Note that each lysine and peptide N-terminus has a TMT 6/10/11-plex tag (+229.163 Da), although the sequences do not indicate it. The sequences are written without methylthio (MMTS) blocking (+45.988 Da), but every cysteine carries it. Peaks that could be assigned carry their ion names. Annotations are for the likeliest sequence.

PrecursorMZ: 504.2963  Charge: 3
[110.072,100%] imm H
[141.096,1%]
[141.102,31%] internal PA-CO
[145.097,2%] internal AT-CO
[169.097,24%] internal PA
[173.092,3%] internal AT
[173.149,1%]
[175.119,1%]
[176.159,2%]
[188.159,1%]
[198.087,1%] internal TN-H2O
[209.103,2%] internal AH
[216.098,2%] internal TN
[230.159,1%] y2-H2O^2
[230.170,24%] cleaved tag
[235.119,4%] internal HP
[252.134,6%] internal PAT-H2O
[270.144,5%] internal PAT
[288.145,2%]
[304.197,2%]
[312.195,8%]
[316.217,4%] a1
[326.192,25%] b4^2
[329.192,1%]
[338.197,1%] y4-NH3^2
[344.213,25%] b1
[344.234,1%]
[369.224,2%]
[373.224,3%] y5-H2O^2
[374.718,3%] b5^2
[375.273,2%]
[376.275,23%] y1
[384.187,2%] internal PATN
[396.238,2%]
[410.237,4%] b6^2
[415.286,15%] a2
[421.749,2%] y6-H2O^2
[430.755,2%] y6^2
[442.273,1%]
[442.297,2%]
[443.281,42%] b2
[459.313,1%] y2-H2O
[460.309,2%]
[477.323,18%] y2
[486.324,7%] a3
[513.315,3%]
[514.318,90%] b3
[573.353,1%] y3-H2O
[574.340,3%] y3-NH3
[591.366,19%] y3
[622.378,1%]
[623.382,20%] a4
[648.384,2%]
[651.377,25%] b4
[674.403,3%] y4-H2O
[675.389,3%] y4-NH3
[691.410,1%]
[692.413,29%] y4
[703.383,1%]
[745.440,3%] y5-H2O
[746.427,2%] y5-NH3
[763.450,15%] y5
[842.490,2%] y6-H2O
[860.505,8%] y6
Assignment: NVAHPATNTK
Match confidence: confident, 99%
Modified residues: only the fixed ones; Chemical formula: C60[13C]8H113N17[15N]2O19; Monoisotopic mass: 1509.8669 Da; Precursor mass error: +0.1 ppm; Share of listed intensity explained: 94%; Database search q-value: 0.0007; Peptide ends: one end was not made by the enzyme; Stretches of unproven order: none

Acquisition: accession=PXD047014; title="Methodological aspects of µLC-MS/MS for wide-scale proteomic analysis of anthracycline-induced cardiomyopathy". Sample origin: Oryctolagus cuniculus. Sample conditions: strain: New Zealand White; material: left ventricular myocardium; tmt channels: daunorubicin-treated and saline control, 3 animals each. The peptides come from proteins digested with trypsin. Instrument: Q Exactive, HCD.